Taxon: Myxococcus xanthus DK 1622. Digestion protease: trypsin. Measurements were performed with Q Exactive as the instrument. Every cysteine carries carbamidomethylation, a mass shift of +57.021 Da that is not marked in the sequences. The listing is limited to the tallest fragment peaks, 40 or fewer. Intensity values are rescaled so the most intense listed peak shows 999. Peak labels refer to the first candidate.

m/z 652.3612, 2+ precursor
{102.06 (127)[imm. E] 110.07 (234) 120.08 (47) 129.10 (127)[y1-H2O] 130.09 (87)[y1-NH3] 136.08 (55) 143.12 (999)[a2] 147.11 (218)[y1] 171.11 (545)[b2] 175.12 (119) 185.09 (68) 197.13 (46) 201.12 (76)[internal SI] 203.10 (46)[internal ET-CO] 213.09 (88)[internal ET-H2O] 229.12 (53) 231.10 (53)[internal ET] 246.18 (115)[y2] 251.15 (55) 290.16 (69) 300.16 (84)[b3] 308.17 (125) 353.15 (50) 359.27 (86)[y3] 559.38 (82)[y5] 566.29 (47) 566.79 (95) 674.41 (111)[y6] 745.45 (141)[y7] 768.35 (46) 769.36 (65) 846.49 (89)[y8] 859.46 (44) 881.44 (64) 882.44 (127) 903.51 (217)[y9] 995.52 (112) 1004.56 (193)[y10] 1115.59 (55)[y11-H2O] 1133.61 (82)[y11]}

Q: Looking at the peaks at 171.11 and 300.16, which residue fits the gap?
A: They sit 129.05 apart, and that matches glutamate (E) (residue mass 129.04).

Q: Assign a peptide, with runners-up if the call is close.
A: GIETGTAN(deam)SILVK
Estimated probability: 99%

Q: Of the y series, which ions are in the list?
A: y1, y2, y3, y5, y6, y7, y8, y9, y10 and y11.

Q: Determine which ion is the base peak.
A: m/z 143.12 is a2: the first 2 residues (GI), charge 1+, minus CO.